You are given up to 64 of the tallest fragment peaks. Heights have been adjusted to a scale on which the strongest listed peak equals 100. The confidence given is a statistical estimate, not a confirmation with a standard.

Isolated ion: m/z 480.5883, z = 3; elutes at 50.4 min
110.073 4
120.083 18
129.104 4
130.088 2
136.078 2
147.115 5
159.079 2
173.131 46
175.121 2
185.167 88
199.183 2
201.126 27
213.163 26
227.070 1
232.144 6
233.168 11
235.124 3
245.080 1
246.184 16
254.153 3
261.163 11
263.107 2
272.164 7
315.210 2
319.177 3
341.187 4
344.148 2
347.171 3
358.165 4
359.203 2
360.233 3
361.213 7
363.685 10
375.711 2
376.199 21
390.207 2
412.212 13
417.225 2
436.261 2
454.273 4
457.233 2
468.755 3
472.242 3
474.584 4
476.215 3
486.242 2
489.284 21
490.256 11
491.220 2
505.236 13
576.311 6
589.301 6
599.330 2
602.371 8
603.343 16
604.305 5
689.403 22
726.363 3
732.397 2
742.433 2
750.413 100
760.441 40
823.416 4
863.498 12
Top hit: QDFLLPHLEN[Deamidated]GR, probability 0.90
Elemental formula: C64H98N18O20
Calculated mass: 1438.7205 Da
Mass error: +15.7 ppm
Intensity explained: 13%
Neutral mass: 1438.743 Da
Order taken from the database: Q1-L4
Marked peaks: 120.083 is immonium F | 412.212 is y7++ | 363.685 is y6++ | 232.144 is y2 | 589.301 is y5 | 474.584 is precursor-H2O+++ | 823.416 is y7 | 110.073 is immonium H | 468.755 is y8++ | 476.215 is y4 | 726.363 is y6 | 347.171 is y3 | 599.330 is b5-H2O | 175.121 is y1 | 486.242 is b4-H2O | 417.225 is b7-H2O++ | 227.070 is b2-NH3

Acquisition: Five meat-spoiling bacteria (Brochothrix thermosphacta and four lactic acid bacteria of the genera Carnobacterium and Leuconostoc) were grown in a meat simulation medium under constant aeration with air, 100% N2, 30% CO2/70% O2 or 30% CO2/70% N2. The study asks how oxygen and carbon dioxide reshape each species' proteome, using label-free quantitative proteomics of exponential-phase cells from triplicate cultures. Sample conditions: material: bacterial cells; medium: meat simulation medium; time: exponential growth phase. The proteins underwent trypsin digestion. The instrument in this experiment was Q Exactive HF-X; ions were fragmented by HCD.